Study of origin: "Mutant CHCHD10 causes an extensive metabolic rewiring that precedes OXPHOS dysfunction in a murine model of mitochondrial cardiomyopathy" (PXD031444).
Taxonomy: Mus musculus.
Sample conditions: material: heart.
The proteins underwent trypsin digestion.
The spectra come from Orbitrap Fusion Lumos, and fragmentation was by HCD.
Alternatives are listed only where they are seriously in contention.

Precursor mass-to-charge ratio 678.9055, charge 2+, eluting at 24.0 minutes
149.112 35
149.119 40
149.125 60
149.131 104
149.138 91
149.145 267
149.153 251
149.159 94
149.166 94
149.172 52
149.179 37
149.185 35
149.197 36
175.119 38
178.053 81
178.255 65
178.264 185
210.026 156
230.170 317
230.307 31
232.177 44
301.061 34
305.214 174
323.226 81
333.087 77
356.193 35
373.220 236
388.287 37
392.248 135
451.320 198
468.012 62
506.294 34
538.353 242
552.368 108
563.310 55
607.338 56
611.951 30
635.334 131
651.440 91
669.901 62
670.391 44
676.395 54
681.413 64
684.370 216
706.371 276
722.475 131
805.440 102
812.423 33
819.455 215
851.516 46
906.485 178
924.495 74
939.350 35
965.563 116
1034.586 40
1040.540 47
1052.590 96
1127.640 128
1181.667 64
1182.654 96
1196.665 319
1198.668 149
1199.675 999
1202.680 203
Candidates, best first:
1. (tmtpro)-SNEAISK(tmtpro) (prob. 0.99)
Theoretical neutral mass: 1355.7906 Da; Matched intensity: 28%; Bond coverage: 6 of 6; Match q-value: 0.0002; Neutral mass: 1355.796 Da; Stretches of unproven order: none
Peak labels: 305.214: intact tag; 392.248: b1; 451.320: y1; 506.294: b2; 538.353: y2; 607.338: a3; 635.334: b3; 651.440: y3; 669.901: precursor-18^2; 670.391: precursor-17^2; 706.371: b4; 722.475: y4; 819.455: b5; 851.516: y5; 906.485: b6; 965.563: y6